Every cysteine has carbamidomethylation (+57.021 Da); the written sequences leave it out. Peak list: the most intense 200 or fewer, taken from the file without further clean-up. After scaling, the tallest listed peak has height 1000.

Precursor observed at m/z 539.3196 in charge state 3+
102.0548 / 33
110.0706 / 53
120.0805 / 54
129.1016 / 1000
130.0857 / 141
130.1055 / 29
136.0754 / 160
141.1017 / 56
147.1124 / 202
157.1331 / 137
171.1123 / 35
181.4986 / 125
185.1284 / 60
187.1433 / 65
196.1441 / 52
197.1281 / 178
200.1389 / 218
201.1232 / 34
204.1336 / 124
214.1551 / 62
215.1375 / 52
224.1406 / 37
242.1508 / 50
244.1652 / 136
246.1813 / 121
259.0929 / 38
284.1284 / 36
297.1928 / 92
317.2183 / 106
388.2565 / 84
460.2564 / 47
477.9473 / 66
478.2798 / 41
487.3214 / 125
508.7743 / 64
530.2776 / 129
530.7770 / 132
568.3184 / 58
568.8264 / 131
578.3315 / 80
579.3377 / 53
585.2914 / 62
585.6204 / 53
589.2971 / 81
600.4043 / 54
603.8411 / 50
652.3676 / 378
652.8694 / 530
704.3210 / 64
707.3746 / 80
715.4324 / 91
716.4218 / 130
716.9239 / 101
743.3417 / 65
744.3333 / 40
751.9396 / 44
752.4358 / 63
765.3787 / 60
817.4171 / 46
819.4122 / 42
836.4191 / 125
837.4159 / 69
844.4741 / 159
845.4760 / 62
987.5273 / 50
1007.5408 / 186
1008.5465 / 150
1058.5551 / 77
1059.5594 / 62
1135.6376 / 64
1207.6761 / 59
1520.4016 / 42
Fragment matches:
147.1124 y1 +K
246.1813 y2 +V
317.2183 y3 +A
388.2565 y4 +A
487.3214 y5 +V
244.1652 y5++
600.4043 y6 +I
715.4324 y7 +D
844.4741 y8 +E
1007.5408 y9 +Y
1135.6376 y10 +K
568.3184 y10++
603.8411 y11++ +A
652.3676 y12++ +P
716.4218 y13++ +K
477.9473 y13+++
751.9396 y14++ +A
185.1284 b2 +LA
508.7743 b9++
129.1016 y1-H2O
130.0857 y1-NH3
197.1281 b4-NH3++
157.1331 a2
242.1508 VAA internal
297.1928 AKP internal
460.2564 PAKY internal
589.2971 PAKYE internal
704.3210 PAKYED internal
102.0548 imm E
136.0754 imm Y
130.1055 y1-H2O isotope
478.2798 y13+++ isotope
652.8694 y12++ isotope
716.9239 y13++ isotope
752.4358 y14++ isotope
845.4760 y8 isotope
1008.5465 y9 isotope
Top candidate: LAKPAKYEDIVAAVK
Estimated confidence: 99%
PTMs: none | Precursor mass error: +1.5 ppm | Matched intensity: 67% | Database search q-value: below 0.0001 | Source protein: Glyceraldehyde-3-phosphate dehydrogenase (GAPDH1, A0A125YJ40) | Stretches of unproven order: none

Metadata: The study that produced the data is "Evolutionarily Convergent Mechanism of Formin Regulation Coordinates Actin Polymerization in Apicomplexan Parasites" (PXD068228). Sample source (organism): Toxoplasma gondii ME49. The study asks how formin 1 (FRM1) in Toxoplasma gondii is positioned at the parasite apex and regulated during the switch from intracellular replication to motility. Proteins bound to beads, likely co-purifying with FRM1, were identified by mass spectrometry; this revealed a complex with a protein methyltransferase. Cleaved with trypsin. Instrument = Orbitrap Eclipse.